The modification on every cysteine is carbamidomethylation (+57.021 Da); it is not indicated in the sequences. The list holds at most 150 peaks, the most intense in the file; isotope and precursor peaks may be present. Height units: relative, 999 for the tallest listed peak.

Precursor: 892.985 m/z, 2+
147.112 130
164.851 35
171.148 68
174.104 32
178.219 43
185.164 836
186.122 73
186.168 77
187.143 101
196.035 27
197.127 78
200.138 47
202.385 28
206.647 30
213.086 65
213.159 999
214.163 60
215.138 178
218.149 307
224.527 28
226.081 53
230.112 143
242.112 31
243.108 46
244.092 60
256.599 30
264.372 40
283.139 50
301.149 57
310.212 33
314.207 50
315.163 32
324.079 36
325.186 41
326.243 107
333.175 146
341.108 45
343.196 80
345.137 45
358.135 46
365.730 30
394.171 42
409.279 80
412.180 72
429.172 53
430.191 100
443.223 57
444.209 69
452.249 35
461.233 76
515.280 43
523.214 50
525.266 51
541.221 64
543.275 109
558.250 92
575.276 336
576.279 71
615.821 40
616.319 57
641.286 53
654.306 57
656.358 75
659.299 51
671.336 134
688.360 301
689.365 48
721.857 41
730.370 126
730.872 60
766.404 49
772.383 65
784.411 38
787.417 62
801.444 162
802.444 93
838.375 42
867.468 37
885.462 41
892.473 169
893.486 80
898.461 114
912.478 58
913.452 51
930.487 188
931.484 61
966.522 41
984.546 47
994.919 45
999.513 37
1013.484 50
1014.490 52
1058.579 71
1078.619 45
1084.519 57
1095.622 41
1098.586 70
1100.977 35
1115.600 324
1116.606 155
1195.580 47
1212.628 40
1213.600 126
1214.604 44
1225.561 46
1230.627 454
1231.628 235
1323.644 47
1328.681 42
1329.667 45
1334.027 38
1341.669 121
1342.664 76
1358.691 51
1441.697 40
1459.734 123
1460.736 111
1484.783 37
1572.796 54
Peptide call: LVITQN[Deamidated]GKEILNQDAK (prob. 99%)
Molecular formula: C77H133N21O27
Monoisotopic mass: 1783.9680 Da
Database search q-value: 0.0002
Species: Flavobacterium johnsoniae
Residues whose order the peaks leave open: L1-V2
Fragment matches:
y1 147.112
a2 185.164
int(GK) 186.122
a2 isotope 186.168
int(IT-28) 187.143
int(IT-18) 197.127
y2-18 200.138
b2 213.159
b2 isotope 214.163
int(IT) 215.138
y2 218.149
int(TQ) 230.112
int(NQ) 243.108
int(QN[Deamidated]) 244.092
int(N[Deamidated]GK) 301.149
int(VIT) 314.207
y3-18 315.163
int(ITQ-18) 325.186
b3 326.243
y3 333.175
int(ITQ) 343.196
int(TQN[Deamidated]) 345.137
int(NQD) 358.135
b4-18 409.279
int(NQDA) 429.172
int(N[Deamidated]GKE) 430.191
y4-18 443.223
y4-17 444.209
y4 461.233
y5-17 558.250
y5 575.276
y5 isotope 576.279
y11^2 615.821
y11^2 isotope 616.319
y6-17 671.336
y6 688.360
y6 isotope 689.365
y13-17^2 721.857
y13^2 730.370
y13^2 isotope 730.872
b14^2 784.411
y7 801.444
y7 isotope 802.444
y8-18 912.478
y8-17 913.452
y8 930.487
y8 isotope 931.484
b9-18 966.522
y9 1058.579
y10 1115.600
y10 isotope 1116.606
y11-17 1213.600
y11-17 isotope 1214.604
y11 1230.627
y11 isotope 1231.628
y12-17 1341.669
y12-17 isotope 1342.664
y12 1358.691
y13 1459.734
y13 isotope 1460.736

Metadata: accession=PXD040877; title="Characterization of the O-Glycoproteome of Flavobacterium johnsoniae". The sample originates from Flavobacterium johnsoniae UW101. Sample conditions: strain: UW101; material: soluble fraction; extract: SDS-PAGE gel bands, trypsin digest. Protease for the digest: trypsin. Which instrument? Orbitrap Fusion Lumos.